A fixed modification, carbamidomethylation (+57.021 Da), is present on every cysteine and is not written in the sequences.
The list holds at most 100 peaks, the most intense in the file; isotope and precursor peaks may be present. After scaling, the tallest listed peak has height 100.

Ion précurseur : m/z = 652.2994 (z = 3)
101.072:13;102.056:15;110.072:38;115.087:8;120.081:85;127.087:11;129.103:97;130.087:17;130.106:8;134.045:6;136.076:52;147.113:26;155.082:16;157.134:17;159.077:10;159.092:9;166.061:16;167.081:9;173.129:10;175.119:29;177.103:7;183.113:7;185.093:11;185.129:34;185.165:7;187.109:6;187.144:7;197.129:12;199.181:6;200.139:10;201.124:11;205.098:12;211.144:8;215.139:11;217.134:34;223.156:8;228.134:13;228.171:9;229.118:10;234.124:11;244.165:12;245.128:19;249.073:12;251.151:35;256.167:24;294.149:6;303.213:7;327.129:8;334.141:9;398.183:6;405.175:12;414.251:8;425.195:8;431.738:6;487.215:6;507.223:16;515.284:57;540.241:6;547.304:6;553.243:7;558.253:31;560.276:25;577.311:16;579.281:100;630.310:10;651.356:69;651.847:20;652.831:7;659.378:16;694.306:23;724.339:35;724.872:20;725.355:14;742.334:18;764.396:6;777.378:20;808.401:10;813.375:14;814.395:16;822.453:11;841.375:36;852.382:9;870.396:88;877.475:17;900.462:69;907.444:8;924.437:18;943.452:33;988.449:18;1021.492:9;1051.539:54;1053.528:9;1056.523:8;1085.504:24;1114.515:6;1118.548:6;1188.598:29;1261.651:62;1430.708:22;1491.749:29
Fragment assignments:
147.113 y1
294.149 y2
579.281 y5
694.306 y6
841.375 y7
988.449 y8
1085.504 y9
487.215 b5
558.253 b6
742.334 b8
813.375 b9
870.396 b10
1114.515 b12
129.103 y1-H2O
130.087 y1-NH3
515.284 y5-CH4SO
630.310 y6-CH4SO
777.378 y7-CH4SO
540.241 b6-H2O
398.183 b9-H2O++
852.382 b10-H2O
507.223 internal PFFD
120.081 imm. F
130.106 y1-H2O M+1
Matches:
  KGDADAPSAGPFFDPSTM(ox)K - high, 99%
PTMs: oxidation on M18
Elemental formula: C85H127N21O30S
Calculated monoisotopic mass: 1953.8778 Da
Mass error: -0.8 ppm
Matched intensity: 36%
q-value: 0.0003
Source protein: Nucleoside phosphorylase, putative (Tb08.29H22.830, Q57VZ2)
Protein positions: 116-134
Species: Trypanosoma brucei
Neutral mass: 1953.876 Da
Residues whose order the peaks leave open: K1-D5, P7-S8, P15-T17

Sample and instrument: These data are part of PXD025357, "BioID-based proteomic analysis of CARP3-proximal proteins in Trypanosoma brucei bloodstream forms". Sample species: Trypanosoma brucei. The sample: material: cells; time: bloodstream form. Digestion of the proteins employed trypsin. For these measurements the instrument was Q Exactive. The software merged each recognised isotope cluster into one peak at charge 1.